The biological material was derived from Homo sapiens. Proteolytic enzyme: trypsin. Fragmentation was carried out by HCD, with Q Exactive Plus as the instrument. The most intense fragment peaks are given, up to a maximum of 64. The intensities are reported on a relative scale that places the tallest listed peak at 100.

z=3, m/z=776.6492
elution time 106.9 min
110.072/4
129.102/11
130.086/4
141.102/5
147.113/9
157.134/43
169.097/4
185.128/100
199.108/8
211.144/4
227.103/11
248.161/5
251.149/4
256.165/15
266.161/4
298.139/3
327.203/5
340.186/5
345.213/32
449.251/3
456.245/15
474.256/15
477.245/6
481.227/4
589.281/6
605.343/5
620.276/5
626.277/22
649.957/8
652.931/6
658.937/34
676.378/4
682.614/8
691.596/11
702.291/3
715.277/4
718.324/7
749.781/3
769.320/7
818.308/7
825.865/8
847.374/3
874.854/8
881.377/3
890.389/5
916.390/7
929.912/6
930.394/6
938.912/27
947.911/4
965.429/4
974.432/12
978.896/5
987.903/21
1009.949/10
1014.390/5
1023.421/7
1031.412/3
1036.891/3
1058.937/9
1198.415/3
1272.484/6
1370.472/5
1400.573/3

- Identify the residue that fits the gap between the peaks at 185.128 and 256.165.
  That is a gap of 71.037, so it matches alanine (A) (residue mass 71.037).

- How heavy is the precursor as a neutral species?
  The neutral mass is 2326.926 Da, from (m/z − 1.00728) × 3.

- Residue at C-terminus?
  Lysine (K)

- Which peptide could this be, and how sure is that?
  IAAPELHKGDS(ph)DS(ph)EEDEPTK (0.99)

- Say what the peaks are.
  110.072 Imm-H, 129.102 y1-H2O+, 130.086 y1-NH3+, 141.102 internal AP-CO, 147.113 y1+, 157.134 a2+, 169.097 internal AP, 185.128 b2+, 199.108 internal PT, 227.103 internal PE, 248.161 y2+, 251.149 internal LH, 256.165 b3+, 266.161 internal HK, 298.139 internal APE, 327.203 y3-H2O+, 340.186 internal PEL, 345.213 y3+, 456.245 y4-H2O+, 474.256 y4+, 477.245 internal PELH, 589.281 y5+, 605.343 internal PELHK, 691.596 y17+++, 715.277 y18+++, 718.324 y6+, 749.781 y13-H3PO4++, 818.308 y14-H3PO4++, 847.374 y7+, 874.854 y15-H3PO4++, 916.390 y8-H3PO4+, 987.903 y17-H3PO4++, 1023.421 y18-H3PO4++, 1031.412 y9-H3PO4+, 1036.891 y17++, 1058.937 y19-H3PO4++, 1198.415 y10-H3PO4+, 1370.472 y12-H3PO4+